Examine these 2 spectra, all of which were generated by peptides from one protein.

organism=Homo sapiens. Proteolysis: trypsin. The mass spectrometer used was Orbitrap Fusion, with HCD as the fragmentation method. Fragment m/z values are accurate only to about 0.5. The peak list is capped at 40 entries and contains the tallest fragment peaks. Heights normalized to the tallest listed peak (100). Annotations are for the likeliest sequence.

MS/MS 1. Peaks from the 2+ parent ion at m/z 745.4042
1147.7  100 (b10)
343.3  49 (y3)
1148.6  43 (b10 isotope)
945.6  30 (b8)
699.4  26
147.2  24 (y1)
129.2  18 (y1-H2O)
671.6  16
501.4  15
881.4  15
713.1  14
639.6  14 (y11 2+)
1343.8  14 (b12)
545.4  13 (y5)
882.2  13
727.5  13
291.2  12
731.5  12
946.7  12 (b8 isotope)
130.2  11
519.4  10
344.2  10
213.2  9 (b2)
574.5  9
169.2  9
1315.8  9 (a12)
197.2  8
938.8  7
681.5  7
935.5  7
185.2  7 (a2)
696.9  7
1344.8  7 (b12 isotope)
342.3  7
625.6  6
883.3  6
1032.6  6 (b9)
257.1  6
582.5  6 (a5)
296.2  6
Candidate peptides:
- VLIQRGYDSDPVK [0.99]

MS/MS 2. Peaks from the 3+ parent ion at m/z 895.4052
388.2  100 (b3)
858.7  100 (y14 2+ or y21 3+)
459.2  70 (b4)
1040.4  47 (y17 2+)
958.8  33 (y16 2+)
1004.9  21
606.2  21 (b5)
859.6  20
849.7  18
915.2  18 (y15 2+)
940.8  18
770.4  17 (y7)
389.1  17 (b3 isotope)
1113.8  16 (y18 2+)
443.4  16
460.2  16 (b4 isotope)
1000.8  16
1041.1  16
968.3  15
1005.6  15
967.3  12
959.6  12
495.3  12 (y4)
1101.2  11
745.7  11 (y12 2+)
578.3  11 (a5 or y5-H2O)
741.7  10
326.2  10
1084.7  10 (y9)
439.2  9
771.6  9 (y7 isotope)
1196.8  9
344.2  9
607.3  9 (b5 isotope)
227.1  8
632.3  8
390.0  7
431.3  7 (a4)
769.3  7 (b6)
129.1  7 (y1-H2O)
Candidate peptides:
- [Gln->pyro-Glu]-QEM[Oxidation]AFYSLPEFEEWKSSTPNHK [0.99]

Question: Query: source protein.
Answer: DNA topoisomerase 2-alpha (TOP2A, P11388).